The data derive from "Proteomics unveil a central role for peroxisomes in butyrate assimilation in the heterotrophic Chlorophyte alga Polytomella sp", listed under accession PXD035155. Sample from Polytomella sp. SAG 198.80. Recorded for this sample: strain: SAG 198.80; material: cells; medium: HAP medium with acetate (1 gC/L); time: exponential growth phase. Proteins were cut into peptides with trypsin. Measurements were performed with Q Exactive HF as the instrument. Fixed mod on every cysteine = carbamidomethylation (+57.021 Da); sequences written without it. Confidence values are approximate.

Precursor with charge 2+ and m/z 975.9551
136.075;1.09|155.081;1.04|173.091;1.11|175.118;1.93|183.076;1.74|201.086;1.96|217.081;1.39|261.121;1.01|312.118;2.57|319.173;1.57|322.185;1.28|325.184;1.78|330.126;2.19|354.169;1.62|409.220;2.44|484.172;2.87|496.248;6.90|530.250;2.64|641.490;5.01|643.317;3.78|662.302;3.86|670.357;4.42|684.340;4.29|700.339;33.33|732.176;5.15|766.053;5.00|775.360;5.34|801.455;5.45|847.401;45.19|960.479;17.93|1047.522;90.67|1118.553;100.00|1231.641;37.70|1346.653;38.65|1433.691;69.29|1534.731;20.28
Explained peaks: 173.091 (a2), 175.118 (y1), 183.076 (b2-H2O), 201.086 (b2), 217.081 (ES internal), 312.118 (b3-H2O), 322.185 (y2), 330.126 (b3), 409.220 (y3), 496.248 (y4), 643.317 (y5), 700.339 (y6), 847.401 (y7), 960.479 (y8), 1047.522 (y9), 1118.553 (y10), 1231.641 (y11), 1346.653 (y12), 1433.691 (y13), 1534.731 (y14)
Best match: EAESTSDLASLFGFSSFR
Reliability: 99%
PTMs: none; Theoretical neutral mass: 1949.9007 Da; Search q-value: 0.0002; From protein: Uncharacterized protein (PPAR00522_LOCUS9282, A0A7S0UYZ8); Precursor neutral mass: 1949.896 Da; Residues whose order the peaks leave open: E1-A2